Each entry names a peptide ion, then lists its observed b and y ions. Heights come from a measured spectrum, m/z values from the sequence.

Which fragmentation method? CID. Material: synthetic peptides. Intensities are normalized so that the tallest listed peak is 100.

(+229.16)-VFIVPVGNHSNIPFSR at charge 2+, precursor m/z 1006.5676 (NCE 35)
329.239	8	b1
476.307	28	b2
506.272	15	y4
589.391	51	b3
619.356	3	y5
662.841	3	y12++
688.460	58	b4
697.393	3	b11++
712.376	2	y13++
733.399	4	y6
753.935	3	b12++
785.512	2	b5
802.462	1	b13++
820.431	7	y7
842.452	2	y15++
884.581	6	b6
919.512	2	b15++
941.602	2	b7
957.490	7	y8
1055.645	3	b8
1071.533	2	y9
1128.554	10	y10
1192.704	2	b9
1227.623	1	y11
1324.676	100	y12
1393.779	4	b11
1423.744	22	y13
1506.863	9	b12
1536.828	5	y14
1683.897	13	y15
1838.016	1	b15

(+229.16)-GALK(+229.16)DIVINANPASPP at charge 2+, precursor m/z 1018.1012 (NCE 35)
468.245	2	y5
634.921	2	b8++
691.942	2	b9++
727.461	5	b10++
767.368	2	y8
784.482	30	b11++
828.571	1	b4
833.009	3	b12++
839.490	2	y14++
868.527	32	b13++
875.009	1	y15++
912.043	100	b14++
943.598	3	b5
960.570	9	b15++
979.521	4	y10
1155.750	2	b7
1268.834	2	b8
1453.914	2	b10
1567.957	5	b11
1823.079	5	b14

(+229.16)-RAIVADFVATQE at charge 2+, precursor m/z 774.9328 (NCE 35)
276.119	7	y2
377.167	9	y3
386.271	8	b1
428.266	77	b6++
448.204	8	y4
457.308	4	b2
501.800	20	b7++
547.272	13	y5
551.335	26	b8++
570.393	9	b3
586.853	90	b9++
637.377	43	b10++
669.461	20	b4
694.341	26	y6
701.406	92	b11++
740.498	15	b5
855.525	100	b6
979.473	2	y9
1002.593	21	b7
1101.662	41	b8
1172.699	34	b9
1273.747	15	b10

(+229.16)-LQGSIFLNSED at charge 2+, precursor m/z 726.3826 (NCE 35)
263.087	3	y2
343.254	17	b1
350.119	11	y3
464.162	35	y4
471.313	14	b2
528.334	6	b3
577.246	47	y5
615.366	59	b4
728.450	6	b5
837.399	8	y7
875.519	79	b6
981.452	8	y9
988.603	100	b7
1102.646	36	b8
1109.511	6	y10
1189.678	14	b9

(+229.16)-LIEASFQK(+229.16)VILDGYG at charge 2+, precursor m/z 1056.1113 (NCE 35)
343.254	3	b1
456.338	3	b2
585.381	6	b3
656.418	3	b4
688.421	9	b8++
737.955	16	b9++
743.450	3	b5
794.497	23	b10++
851.039	17	b11++
890.518	3	b6
908.553	100	b12++
937.064	17	b13++
1018.577	30	b7
1093.646	3	y8
1221.704	2	y9
1368.772	2	y10
1375.835	3	b8
1455.804	3	y11
1474.903	4	b9
1526.842	5	y12
1587.987	2	b10
1655.884	3	y13
1768.968	3	y14

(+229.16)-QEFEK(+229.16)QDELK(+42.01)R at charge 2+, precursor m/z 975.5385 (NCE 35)
345.224	4	y2
358.229	12	b1
458.309	16	y3
487.271	20	b2
560.824	2	b5++
587.351	86	y4
594.351	8	y7++
624.853	3	b6++
634.340	9	b3
658.872	5	y8++
682.367	24	b7++
702.378	11	y5
732.406	25	y9++
746.888	13	b8++
763.382	20	b4
796.928	6	y10++
803.430	12	b9++
830.437	7	y6
888.483	31	b10++
1120.640	10	b5
1187.695	28	y7
1248.699	8	b6
1316.737	10	y8
1363.726	100	b7
1463.806	19	y9
1492.768	14	b8
1592.848	10	y10
1605.852	6	b9
1775.958	16	b10

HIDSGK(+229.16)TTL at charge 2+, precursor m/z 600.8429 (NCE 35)
251.150	25	b2
366.177	9	b3
418.258	3	y6++
434.248	10	b6++
453.209	3	b4
475.771	5	y7++
484.772	19	b7++
510.231	3	b5
532.313	11	y8++
535.296	33	b8++
691.455	3	y4
748.477	9	y5
835.509	21	y6
867.489	1	b6
950.536	100	y7
1063.620	12	y8

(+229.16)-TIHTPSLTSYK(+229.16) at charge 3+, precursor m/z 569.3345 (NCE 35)
291.184	9	b3++
331.218	3	b1
341.708	26	b4++
364.213	2	y4++
376.276	41	y1
390.234	3	b5++
433.750	19	b6++
444.302	13	b2
464.271	2	y6++
490.292	27	b7++
512.797	100	y7++
539.339	62	y2
540.816	34	b8++
563.321	70	y8++
581.361	22	b3
584.332	10	b9++
626.371	82	y3
631.851	2	y9++
665.864	7	b10++
682.409	74	b4
727.419	75	y4
840.503	13	y5
866.493	1	b6
927.535	9	y6
979.577	3	b7
1024.588	11	y7

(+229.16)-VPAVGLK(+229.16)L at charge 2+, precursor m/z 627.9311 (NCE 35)
329.239	38	b1
330.236	5	y4++
463.815	6	y7++
489.360	5	y2
497.328	2	b3
562.384	11	b7++
596.397	4	b4
602.444	2	y3
653.418	1	b5
659.465	9	y4
758.534	5	y5
766.502	2	b6
829.571	2	y6
926.624	100	y7

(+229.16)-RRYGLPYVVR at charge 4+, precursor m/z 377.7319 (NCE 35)
175.119	16	y1
187.132	1	y3++
254.824	8	b4+++
274.187	29	y2
292.519	18	b5+++
317.190	8	y5++
324.870	100	b6+++
381.732	3	b4++
412.247	7	b8+++
438.274	16	b5++
483.774	1	y8++
486.801	4	b6++
536.319	8	y4
568.332	28	b7++
617.867	6	b8++
633.372	4	y5

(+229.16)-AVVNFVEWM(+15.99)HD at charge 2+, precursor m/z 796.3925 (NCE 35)
271.104	26	y2
301.207	9	b1
400.276	11	b2
416.668	3	y6++
418.139	12	y3
499.344	12	b3
596.758	3	y9++
604.218	20	y4
613.387	14	b4
646.292	3	y10++
729.874	50	b10++
733.261	17	y5
760.456	30	b5
832.329	6	y6
859.524	43	b6
979.398	3	y7
988.567	100	b7
1093.441	6	y8
1174.646	38	b8
1192.509	8	y9
1291.578	5	y10
1321.681	45	b9

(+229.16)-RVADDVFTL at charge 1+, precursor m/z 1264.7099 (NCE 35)
386.271	3	b1
485.340	1	b2
556.377	6	b3
671.404	82	b4
786.431	100	b5
885.499	5	b6
1032.568	7	b7
1133.615	9	b8

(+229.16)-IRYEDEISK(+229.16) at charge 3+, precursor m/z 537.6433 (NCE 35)
250.181	4	b2++
331.713	2	b3++
343.254	2	b1
376.276	12	y1
396.234	15	b4++
453.748	100	b5++
463.308	43	y2
475.256	1	y6++
499.355	2	b2
518.269	44	b6++
574.811	11	b7++
576.392	23	y3
618.327	4	b8++
634.838	4	y8++
662.419	1	b3
705.434	47	y4
820.461	6	y5
906.488	3	b5
1035.531	2	b6
1148.615	1	b7